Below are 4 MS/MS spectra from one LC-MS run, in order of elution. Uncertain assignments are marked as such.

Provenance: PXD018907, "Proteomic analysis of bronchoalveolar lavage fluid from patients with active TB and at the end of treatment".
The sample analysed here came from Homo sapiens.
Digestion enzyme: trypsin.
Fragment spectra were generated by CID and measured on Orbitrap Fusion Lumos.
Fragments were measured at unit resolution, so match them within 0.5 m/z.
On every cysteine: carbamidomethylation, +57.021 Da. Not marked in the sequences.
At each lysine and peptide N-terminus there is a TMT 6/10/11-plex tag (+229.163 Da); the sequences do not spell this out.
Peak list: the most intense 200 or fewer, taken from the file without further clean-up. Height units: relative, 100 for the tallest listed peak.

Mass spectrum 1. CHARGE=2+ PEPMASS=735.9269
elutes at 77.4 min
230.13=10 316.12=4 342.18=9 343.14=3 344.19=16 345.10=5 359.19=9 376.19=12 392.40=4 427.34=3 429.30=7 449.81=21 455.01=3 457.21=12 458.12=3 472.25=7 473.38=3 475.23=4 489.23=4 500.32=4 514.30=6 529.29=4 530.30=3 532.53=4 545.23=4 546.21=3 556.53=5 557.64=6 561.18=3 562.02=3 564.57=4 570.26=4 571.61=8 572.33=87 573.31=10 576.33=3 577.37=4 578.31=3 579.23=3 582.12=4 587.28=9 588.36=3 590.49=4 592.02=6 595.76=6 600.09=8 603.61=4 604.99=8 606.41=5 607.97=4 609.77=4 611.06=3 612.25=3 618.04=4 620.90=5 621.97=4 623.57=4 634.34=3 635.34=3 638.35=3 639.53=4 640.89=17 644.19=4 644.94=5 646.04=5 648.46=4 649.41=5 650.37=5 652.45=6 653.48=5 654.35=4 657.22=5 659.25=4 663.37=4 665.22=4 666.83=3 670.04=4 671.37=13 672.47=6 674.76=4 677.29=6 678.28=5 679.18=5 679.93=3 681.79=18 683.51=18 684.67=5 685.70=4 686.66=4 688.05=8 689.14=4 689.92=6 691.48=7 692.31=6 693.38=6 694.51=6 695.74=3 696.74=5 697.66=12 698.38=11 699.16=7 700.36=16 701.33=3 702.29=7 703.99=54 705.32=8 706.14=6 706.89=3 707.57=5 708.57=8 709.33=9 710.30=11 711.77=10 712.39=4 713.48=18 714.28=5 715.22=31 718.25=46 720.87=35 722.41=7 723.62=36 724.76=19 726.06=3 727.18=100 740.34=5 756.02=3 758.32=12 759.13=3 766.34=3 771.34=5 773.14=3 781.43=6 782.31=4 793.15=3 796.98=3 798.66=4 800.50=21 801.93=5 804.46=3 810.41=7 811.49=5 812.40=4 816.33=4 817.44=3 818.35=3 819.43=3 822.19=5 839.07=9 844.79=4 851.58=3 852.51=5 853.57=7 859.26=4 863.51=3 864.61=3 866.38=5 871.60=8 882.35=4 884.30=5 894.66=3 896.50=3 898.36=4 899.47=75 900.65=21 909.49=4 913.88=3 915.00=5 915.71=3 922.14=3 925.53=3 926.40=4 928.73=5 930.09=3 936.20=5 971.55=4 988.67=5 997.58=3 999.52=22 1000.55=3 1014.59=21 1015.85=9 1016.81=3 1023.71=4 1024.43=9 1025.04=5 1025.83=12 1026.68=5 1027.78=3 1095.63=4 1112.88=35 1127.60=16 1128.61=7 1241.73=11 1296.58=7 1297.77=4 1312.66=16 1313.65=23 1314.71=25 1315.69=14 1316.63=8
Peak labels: [(359.19, "y3 +PSR"), (472.25, "y4 +L"), (713.48, "y6 +LQ"), (800.50, "y7 +S"), (899.47, "y8 +V"), (1014.59, "y9 +D"), (1127.60, "y10 +L"), (344.19, "b1 +N"), (457.21, "b2 +L"), (572.33, "b3 +D"), (671.37, "b4 +V"), (758.32, "b5 +S"), (871.60, "b6 +L"), (999.52, "b7 +Q"), (342.18, "y3-NH3"), (1095.63, "b8-NH3"), (429.30, "a2"), (727.18, "precursor-H2O++"), (458.12, "b2 13C"), (473.38, "y4 13C"), (573.31, "b3 13C"), (672.47, "b4 13C"), (759.13, "b5 13C"), (900.65, "y8 13C"), (1000.55, "b7 13C"), (1128.61, "y10 13C")]
Candidate: NLDVSLQLPSR
Probability correct: 0.80
Could also be: NLDVSIQLPSR (0.20)
These differ only by I and L, which have the same mass.

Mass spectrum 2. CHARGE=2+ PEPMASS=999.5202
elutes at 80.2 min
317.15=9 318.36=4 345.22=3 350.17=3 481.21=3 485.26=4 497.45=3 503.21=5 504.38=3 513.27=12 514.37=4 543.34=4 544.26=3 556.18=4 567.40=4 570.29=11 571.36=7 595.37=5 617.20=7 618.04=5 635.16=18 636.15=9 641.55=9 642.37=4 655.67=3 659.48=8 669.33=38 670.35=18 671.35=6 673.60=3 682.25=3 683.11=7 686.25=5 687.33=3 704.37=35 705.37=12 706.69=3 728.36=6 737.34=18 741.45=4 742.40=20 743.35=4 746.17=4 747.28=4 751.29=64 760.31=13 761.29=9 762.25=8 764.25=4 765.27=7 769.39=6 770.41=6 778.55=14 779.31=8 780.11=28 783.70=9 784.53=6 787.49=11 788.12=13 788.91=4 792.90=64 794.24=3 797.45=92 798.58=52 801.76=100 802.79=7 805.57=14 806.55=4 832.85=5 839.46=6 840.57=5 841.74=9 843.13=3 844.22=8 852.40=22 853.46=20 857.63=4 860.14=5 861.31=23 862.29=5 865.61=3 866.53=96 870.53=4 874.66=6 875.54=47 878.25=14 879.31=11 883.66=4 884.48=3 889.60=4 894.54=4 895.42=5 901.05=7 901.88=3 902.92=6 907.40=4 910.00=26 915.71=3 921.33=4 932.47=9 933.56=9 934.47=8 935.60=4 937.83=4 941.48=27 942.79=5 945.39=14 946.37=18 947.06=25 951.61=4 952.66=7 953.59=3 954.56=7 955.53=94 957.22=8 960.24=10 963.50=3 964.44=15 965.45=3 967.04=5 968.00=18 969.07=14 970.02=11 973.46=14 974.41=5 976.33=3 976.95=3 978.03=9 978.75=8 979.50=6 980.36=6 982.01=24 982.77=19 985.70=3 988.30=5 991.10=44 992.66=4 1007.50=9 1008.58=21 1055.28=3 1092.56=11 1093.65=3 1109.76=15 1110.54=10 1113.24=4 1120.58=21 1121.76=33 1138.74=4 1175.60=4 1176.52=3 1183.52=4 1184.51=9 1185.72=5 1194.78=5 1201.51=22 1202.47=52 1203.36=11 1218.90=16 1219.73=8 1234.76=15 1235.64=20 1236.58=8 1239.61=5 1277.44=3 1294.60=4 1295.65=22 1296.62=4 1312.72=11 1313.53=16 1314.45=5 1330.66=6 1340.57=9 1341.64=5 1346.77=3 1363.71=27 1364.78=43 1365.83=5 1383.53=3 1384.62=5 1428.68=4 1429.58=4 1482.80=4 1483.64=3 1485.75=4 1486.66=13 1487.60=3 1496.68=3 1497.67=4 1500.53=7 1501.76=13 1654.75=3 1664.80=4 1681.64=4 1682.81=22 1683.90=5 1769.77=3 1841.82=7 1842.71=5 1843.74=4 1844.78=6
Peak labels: [(635.16, "y5"), (764.25, "y6 +E"), (878.25, "y7 +N"), (1201.51, "y10 +PIL"), (1428.68, "y12 +VQ"), (1485.75, "y13 +G"), (792.90, "y14++ +V"), (317.15, "b1 +S"), (513.27, "b3 +PV"), (570.29, "b4 +G"), (669.33, "b5 +V"), (797.45, "b6 +Q"), (894.54, "b7 +P"), (1007.50, "b8 +I"), (1120.58, "b9 +L"), (1234.76, "b10 +N"), (1363.71, "b11 +E"), (617.20, "y5-H2O"), (861.31, "y7-NH3"), (1183.52, "y10-H2O"), (1184.51, "y10-NH3"), (1664.80, "y15-NH3"), (1346.77, "b11-NH3"), (1482.80, "b12-H2O"), (485.26, "a3"), (769.39, "a6"), (514.37, "b3 13C"), (636.15, "y5 13C"), (670.35, "b5 13C"), (798.58, "b6 13C"), (862.29, "y7-NH3 13C"), (1429.58, "y12 13C"), (1483.64, "b12-H2O 13C")]
Candidate: SPVGVQPILNEHTFCA
Probability correct: 0.99
Could also be: none
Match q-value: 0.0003
From protein: Haptoglobin (HP, P00738)
Location: 326-341
Termini: one end was not made by the enzyme

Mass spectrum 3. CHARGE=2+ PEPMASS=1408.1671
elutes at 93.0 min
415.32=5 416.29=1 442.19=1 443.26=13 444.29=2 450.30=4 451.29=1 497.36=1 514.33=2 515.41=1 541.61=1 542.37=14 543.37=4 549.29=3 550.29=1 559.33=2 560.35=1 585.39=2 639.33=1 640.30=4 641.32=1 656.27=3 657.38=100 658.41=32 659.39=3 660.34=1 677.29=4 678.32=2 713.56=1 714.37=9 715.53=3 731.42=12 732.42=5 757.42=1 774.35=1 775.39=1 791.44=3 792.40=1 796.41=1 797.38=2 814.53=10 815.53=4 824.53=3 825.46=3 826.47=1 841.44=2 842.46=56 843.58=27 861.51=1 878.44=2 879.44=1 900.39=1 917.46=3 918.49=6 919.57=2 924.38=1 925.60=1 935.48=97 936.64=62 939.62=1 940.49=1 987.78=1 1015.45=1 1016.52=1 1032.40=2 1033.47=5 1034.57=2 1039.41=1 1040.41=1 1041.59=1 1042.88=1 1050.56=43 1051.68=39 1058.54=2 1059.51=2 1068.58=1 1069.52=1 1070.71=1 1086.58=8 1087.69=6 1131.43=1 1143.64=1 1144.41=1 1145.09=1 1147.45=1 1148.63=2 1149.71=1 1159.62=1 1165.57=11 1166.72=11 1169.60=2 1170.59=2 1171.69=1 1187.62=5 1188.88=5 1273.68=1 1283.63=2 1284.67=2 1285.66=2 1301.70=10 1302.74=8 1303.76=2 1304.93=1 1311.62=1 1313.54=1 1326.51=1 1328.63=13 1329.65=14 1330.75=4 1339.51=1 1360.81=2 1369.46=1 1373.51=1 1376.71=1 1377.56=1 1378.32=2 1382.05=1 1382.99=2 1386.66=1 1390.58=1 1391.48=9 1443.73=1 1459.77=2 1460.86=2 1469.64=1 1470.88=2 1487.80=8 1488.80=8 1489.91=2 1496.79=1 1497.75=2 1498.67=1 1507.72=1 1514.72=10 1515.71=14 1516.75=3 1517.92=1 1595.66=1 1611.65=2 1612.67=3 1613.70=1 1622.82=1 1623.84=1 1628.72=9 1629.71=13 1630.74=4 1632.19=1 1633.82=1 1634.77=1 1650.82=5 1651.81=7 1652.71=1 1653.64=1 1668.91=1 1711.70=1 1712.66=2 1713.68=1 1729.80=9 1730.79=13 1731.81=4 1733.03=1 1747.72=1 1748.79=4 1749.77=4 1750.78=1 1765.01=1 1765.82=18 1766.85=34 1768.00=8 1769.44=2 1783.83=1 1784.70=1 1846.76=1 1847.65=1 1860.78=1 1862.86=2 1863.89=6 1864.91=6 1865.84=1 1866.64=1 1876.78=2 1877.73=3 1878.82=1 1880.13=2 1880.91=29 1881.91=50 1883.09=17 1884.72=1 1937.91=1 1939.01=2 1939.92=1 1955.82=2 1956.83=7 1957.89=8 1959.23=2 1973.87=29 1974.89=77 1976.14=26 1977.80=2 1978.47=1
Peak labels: [(450.30, "y4"), (549.29, "y5 +V"), (677.29, "y6 +Q"), (791.44, "y7 +N"), (878.44, "y8 +S"), (935.48, "y9 +G"), (1050.56, "y10 +N(+0.98)"), (1165.57, "y11 +D"), (1328.63, "y12 +Y"), (1514.72, "y13 +W"), (1628.72, "y14 +N"), (1729.80, "y15 +T"), (1973.87, "y17 +PF"), (443.26, "b2 +NV"), (542.37, "b3 +V"), (657.38, "b4 +D"), (714.37, "b5 +G"), (842.46, "b6 +Q"), (1086.58, "b8 +PF"), (1187.62, "b9 +T"), (1301.70, "b10 +N"), (1487.80, "b11 +W"), (1650.82, "b12 +Y"), (1765.82, "b13 +D"), (1880.91, "b14 +N(+0.98)"), (917.46, "y9-H2O"), (918.49, "y9-NH3"), (1032.40, "y10-H2O"), (1033.47, "y10-NH3"), (1956.83, "y17-NH3"), (640.30, "b4-NH3"), (824.53, "b6-H2O"), (1169.60, "b9-H2O"), (1170.59, "b9-NH3"), (1284.67, "b10-NH3"), (1748.79, "b13-NH3"), (1862.86, "b14-H2O"), (1863.89, "b14-NH3"), (415.32, "a2"), (814.53, "a6"), (444.29, "b2 13C"), (451.29, "y4 13C"), (543.37, "b3 13C"), (550.29, "y5 13C"), (641.32, "b4-NH3 13C"), (658.41, "b4 13C"), (678.32, "y6 13C"), (715.53, "b5 13C"), (792.40, "y7 13C"), (843.58, "b6 13C"), (879.44, "y8 13C"), (919.57, "y9-NH3 13C"), (936.64, "y9 13C"), (1034.57, "y10-NH3 13C"), (1087.69, "b8 13C"), (1171.69, "b9-NH3 13C"), (1285.66, "b10-NH3 13C"), (1302.74, "b10 13C"), (1488.80, "b11 13C"), (1749.77, "b13-NH3 13C"), (1864.91, "b14-NH3 13C"), (1957.89, "y17-NH3 13C")]
Candidate: NVVDGQPFTNWYDN(+0.98)GSNQVAFGR
Probability correct: 0.99
Could also be: none
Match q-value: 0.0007

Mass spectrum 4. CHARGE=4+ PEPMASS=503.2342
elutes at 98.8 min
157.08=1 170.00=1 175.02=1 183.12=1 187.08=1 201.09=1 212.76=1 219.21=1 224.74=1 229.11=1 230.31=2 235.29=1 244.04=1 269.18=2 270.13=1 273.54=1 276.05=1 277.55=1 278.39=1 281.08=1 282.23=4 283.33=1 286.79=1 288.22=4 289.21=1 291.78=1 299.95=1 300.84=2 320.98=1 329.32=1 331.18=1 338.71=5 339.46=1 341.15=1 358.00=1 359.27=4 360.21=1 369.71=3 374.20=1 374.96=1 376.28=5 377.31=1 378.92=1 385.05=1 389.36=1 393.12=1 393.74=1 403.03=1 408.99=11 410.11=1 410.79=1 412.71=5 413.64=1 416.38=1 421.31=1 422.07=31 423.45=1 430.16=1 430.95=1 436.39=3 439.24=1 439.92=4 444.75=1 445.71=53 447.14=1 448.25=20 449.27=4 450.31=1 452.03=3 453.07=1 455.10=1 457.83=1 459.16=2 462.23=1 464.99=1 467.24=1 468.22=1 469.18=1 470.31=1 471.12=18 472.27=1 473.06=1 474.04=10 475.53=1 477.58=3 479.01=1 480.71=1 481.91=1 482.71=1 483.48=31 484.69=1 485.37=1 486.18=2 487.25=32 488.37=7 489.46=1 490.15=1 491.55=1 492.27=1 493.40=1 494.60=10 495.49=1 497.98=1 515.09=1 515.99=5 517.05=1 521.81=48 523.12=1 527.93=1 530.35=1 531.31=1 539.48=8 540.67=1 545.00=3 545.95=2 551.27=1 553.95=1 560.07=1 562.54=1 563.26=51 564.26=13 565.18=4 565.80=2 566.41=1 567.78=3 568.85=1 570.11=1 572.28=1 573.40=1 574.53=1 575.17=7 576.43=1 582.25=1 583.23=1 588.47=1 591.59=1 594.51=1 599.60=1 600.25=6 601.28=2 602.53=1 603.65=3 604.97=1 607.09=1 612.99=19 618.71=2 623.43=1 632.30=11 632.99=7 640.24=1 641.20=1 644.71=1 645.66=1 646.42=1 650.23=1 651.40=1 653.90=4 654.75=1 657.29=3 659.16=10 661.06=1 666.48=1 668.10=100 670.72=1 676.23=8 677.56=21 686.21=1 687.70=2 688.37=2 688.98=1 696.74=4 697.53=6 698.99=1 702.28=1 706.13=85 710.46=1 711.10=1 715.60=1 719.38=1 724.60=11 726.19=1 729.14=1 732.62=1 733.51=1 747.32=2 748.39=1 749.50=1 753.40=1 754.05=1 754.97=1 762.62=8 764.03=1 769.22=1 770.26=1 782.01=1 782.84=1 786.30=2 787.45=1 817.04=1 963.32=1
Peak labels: [(288.22, "y2 +LR"), (448.25, "y3 +C"), (563.26, "y4 +D"), (282.23, "y4++"), (676.23, "y5 +L"), (338.71, "y5++"), (747.32, "y6 +A"), (612.99, "y9++ +FYE(+37.95)"), (677.56, "y10++ +E"), (706.13, "y11++ +G"), (762.62, "y12++ +L"), (359.27, "b1 +E"), (487.25, "b2 +Q"), (600.25, "b3 +L"), (657.29, "b4 +G"), (786.30, "b5 +E"), (632.30, "b8++ +FYE(+37.95)"), (668.10, "b9++ +A"), (724.60, "b10++ +L"), (360.21, "b1 13C"), (449.27, "y3 13C"), (488.37, "b2 13C"), (564.26, "y4 13C"), (601.28, "b3 13C"), (748.39, "y6 13C"), (787.45, "b5 13C")]
Candidate: EQLGEFYEALDCLR and a calcium ion in place of two protons (+37.947 Da), position not fixed by the fragments
Probability correct: 0.90
Could also be: none
From protein: Alpha-1-acid glycoprotein 1 (ORM1, P02763)
Location: 154-167